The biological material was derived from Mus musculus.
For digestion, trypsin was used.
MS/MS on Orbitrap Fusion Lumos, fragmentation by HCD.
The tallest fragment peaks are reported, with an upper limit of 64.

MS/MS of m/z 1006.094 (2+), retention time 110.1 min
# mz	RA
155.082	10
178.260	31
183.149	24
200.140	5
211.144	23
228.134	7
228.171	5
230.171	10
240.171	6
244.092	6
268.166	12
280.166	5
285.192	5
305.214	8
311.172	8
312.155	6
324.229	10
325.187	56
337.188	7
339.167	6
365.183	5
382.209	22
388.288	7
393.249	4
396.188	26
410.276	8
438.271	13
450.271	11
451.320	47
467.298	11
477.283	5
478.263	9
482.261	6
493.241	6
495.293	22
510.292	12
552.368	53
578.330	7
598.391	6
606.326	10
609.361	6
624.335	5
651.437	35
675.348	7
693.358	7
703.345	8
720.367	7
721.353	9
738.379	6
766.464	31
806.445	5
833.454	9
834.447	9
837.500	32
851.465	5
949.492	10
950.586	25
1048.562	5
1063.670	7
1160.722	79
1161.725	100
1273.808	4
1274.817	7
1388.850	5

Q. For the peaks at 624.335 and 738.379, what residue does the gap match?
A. Taking the difference yields 114.044, in agreement with asparagine (N), residue mass 114.043.

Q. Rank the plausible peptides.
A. EGGLGPLNIPLLADVTK[TMTpro]
Conf.: very high, 99%

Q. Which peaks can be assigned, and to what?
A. y1 (451.32); y2 (552.37); y3 (651.44); y4 (766.46); y5 (837.50); y6 (950.59); y7 (1063.67); y8 (1160.72); y9 (1273.81); b3 (244.09); b7 (624.34); b8 (738.38); b9 (851.47); b4-H2O (339.17); b5-H2O (396.19); b6-H2O (493.24); b7-H2O (606.33); b8-H2O (720.37); b8-NH3 (721.35); b9-H2O (833.45); internal GP (155.08); internal PL-CO (183.15); internal LN-CO (200.14); internal PL (211.14); internal LN (228.13); internal LGP (268.17); internal IPL (324.23); internal PLN (325.19); internal GPLN (382.21); internal PLNI (438.27); internal PLLAD (510.29); internal PLLADV (609.36); intact tag (305.21); y8 iso1 (1161.73)

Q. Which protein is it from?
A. Peroxiredoxin-2 (Prdx2, Q61171), residues 93 to 109.

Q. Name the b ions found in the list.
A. b3, b7, b8 and b9.

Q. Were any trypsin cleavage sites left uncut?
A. No missed cleavages.